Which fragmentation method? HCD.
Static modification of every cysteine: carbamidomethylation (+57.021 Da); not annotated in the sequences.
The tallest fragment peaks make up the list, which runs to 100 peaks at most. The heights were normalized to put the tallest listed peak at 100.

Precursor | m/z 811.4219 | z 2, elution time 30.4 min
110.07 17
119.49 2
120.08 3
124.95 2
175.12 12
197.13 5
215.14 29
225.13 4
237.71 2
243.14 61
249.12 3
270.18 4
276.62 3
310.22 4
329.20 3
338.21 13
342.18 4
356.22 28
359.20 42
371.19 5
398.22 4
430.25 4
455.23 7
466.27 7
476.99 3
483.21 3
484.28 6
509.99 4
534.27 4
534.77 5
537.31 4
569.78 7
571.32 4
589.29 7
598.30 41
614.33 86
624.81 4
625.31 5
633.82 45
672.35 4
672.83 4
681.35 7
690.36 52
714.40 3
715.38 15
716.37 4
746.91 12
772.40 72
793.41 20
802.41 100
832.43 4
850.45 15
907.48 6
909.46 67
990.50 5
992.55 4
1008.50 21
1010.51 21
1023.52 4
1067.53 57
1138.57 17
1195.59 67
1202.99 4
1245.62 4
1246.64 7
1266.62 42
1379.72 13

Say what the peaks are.
175.12 → y1 +R
359.20 → y3 +PS
430.25 → y4 +A
614.33 → y6 +PS
715.38 → y7 +T
772.40 → y8 +G
909.46 → y9 +H
455.23 → y9²⁺
1010.51 → y10 +T
1067.53 → y11 +G
534.27 → y11²⁺
1138.57 → y12 +A
569.78 → y12²⁺
1195.59 → y13 +G
598.30 → y13²⁺
1266.62 → y14 +A
633.82 → y14²⁺
1379.72 → y15 +L
690.36 → y15²⁺
746.91 → y16²⁺ +L
243.14 → b2 +Q(deam)L
356.22 → b3 +L
484.28 → b5 +AG
850.45 → b9
907.48 → b10 +G
1008.50 → b11 +T
342.18 → y3-NH3
589.29 → y13-H2O²⁺
624.81 → y14-H2O²⁺
625.31 → y14-NH3²⁺
681.35 → y15-H2O²⁺
225.13 → b2-H2O
338.21 → b3-H2O
466.27 → b5-H2O
537.31 → b6-H2O
832.43 → b9-H2O
990.50 → b11-H2O
1245.62 → b14-H2O
215.14 → a2
802.41 → parent-H2O²⁺
110.07 → imm(H)
534.77 → y11²⁺ isotope

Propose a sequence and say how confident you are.
Q(deam)LLAGAGTHGTPSAPSR (high)